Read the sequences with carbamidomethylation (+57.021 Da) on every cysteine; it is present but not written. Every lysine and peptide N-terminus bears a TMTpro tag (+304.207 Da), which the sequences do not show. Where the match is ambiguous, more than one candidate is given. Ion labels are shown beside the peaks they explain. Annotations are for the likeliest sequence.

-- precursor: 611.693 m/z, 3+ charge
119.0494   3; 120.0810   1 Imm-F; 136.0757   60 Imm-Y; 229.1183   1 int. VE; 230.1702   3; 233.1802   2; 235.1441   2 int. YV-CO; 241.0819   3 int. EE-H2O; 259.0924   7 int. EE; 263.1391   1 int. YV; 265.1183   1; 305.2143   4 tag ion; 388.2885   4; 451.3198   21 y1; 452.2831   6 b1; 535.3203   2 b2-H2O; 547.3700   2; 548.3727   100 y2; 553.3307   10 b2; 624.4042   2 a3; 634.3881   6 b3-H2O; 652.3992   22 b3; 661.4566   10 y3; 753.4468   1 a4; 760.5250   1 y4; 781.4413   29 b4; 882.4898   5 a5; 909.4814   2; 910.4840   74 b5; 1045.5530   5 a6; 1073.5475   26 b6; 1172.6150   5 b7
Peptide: FTVEEYVLPK, probability 99%
PTMs: only the fixed ones | Molecular formula: C75[13C]14H139N13[15N]4O23 | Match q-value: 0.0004 | Organism: Python bivittatus | Precursor neutral mass: 1832.057 Da

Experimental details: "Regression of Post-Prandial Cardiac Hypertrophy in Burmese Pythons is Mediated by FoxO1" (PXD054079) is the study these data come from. organism=Python bivittatus. Sample details: material: heart ventricle tissue; mixed: pooled feeding timepoints (TMT multiplex). Digestion of the proteins employed trypsin. Instrument: Q Exactive HF-X. Note that fragments of known charge are reported as if singly charged.